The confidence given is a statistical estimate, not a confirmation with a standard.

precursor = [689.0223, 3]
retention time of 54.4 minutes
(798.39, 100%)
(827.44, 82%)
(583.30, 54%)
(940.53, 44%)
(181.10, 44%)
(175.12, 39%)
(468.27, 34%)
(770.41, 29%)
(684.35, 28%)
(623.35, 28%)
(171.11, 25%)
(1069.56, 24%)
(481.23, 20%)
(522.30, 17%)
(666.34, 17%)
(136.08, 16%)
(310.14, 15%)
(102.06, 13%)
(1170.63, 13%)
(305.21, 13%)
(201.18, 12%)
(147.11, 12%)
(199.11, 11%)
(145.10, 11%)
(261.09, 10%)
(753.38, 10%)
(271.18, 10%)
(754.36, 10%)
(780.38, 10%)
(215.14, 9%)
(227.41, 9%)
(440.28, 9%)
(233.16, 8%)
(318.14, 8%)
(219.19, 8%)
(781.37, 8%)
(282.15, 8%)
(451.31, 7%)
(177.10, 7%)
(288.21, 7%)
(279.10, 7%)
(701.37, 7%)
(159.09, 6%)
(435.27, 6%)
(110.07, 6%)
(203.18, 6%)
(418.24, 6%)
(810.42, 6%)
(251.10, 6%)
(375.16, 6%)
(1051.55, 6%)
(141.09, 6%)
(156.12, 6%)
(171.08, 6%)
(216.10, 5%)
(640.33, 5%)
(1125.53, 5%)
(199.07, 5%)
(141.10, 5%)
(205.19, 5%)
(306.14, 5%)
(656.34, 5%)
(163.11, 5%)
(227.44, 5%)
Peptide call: [iTRAQ8plex]-YDTNPTELGFTSFIR [very strong]
PTMs: an iTRAQ 8-plex tag on the N-terminus; Chemical formula: C87[13C]7H141N22[15N]O29; Calculated mass: 2064.0471 Da; Precursor error: -1.0 ppm; Explained intensity: 74%; Bond coverage: 14 of 14; Precursor neutral mass: 2064.045 Da; Order taken from the database: none
Fragment assignments: y1 (175.12), y2 (288.21), y3 (435.27), y4 (522.30), y5 (623.35), y6 (770.41), y7 (827.44), y8 (940.53), y9 (1069.56), y10 (1170.63), b1 (468.27), b2 (583.30), b3 (684.35), b4 (798.39), b7 (1125.53), y2-NH3 (271.18), y3-NH3 (418.24), y6-NH3 (753.38), y7-NH3 (810.42), y9-H2O (1051.55), b3-H2O (666.34), b4-H2O (780.38), b4-NH3 (781.37), a1 (440.28), a3 (656.34), int(LG) (171.11), int(PT-H2O) (181.10), int(PT) (199.11), int(TN) (216.10), int(GFT) (306.14), immonium E (102.06), immonium Y (136.08)

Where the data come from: Material from Capra hircus was analysed. The sample: strain: Anhui white goat; material: ovary; itraq mix: prepubertal and pubertal ovaries. The digestion used trypsin. Instrument = Q Exactive HF.